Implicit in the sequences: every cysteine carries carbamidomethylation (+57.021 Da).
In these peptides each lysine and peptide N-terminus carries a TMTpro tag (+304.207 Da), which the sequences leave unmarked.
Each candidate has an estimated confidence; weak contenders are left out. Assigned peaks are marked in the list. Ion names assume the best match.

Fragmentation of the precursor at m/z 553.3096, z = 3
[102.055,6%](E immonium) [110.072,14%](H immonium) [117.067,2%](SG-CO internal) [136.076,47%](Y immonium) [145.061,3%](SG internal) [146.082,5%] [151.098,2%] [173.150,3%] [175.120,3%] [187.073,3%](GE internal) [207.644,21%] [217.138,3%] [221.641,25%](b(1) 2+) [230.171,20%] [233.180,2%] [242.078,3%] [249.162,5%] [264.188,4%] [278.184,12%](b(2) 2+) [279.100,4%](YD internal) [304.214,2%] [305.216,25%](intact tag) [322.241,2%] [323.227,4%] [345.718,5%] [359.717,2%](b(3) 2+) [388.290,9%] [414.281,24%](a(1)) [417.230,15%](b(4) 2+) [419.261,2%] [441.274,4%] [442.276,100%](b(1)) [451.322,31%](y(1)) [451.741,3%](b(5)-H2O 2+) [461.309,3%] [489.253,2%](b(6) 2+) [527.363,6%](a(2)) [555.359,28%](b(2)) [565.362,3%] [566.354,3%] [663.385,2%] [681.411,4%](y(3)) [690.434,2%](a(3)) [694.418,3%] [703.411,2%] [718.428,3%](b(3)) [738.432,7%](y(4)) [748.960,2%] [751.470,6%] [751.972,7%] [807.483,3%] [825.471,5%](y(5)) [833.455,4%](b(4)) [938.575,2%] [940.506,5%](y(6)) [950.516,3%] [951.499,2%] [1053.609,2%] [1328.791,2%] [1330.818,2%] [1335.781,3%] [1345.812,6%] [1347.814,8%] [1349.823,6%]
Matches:
* HLYDSGETK (99%)
Mods: only the fixed ones
Formula: C61[13C]14H118N14[15N]4O23
Calculated monoisotopic mass: 1656.8968 Da
Cleavages seen: 7 of 8
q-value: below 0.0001
From protein: [F-actin]-monooxygenase MICAL3 (Mical3, Q8CJ19)
Protein's organism: Mus musculus
Neutral mass: 1656.907 Da

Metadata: Species of origin: Mus musculus. The digestion used trypsin. Mass spectrometer used: Orbitrap Fusion Lumos.